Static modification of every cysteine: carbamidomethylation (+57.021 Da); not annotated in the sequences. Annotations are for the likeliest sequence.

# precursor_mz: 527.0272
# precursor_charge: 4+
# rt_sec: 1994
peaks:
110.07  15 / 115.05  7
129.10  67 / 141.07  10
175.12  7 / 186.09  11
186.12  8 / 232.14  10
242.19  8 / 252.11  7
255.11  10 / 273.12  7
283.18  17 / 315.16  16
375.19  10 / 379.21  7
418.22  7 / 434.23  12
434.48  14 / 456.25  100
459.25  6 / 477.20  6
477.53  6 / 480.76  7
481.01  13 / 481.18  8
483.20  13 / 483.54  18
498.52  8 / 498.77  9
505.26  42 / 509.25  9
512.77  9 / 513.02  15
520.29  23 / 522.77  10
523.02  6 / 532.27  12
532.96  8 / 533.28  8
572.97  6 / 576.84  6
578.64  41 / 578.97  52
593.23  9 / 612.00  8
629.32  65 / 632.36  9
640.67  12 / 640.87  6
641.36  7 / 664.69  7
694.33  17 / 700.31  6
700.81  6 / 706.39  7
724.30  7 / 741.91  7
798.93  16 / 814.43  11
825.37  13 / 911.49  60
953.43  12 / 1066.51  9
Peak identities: 175.12: y1 | 418.22: y3 | 532.27: y4 | 629.32: y5 | 315.16: y5++ | 379.21: y6++ | 814.43: y7 | 911.49: y8 | 456.25: y8++ | 520.29: y9++ | 576.84: y10++ | 640.87: y11++ | 706.39: y12++ | 741.91: y13++ | 798.93: y14++ | 532.96: y14+++ | 578.64: y15+++ | 640.67: y17+++ | 480.76: y17++++ | 498.52: y18++++ | 512.77: y19++++ | 115.05: b2 | 186.09: b3 | 273.12: b4 | 509.25: b6 | 694.33: b8 | 825.37: b9 | 953.43: b10 | 1066.51: b11 | 632.36: y11-NH3++ | 255.11: b4-H2O | 522.77: precursor-NH3++++ | 186.12: internal-GK | 242.19: internal-LK | 252.11: internal-HN | 283.18: internal-KPG | 110.07: immonium H | 481.01: y17++++ isotope | 498.77: y18++++ isotope | 513.02: y19++++ isotope | 523.02: precursor-NH3++++ isotope | 578.97: y15+++ isotope
Candidate: GGASVHNAMQLKPGKPNGWR
Posterior probability: 0.99
Mods: none
Formula: C91H145N31O25S
Theoretical neutral mass: 2104.0749 Da
Precursor mass error: +2.3 ppm
Matched intensity: 71%
Protein match: ADP-ribosylhydrolase ARH1 (ADPRH, P54922)
Residues: 100-119
Taxon: Homo sapiens
Order taken from the database: G18-W19

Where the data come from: The sample was obtained from Homo sapiens. Fragmentation was done with HCD.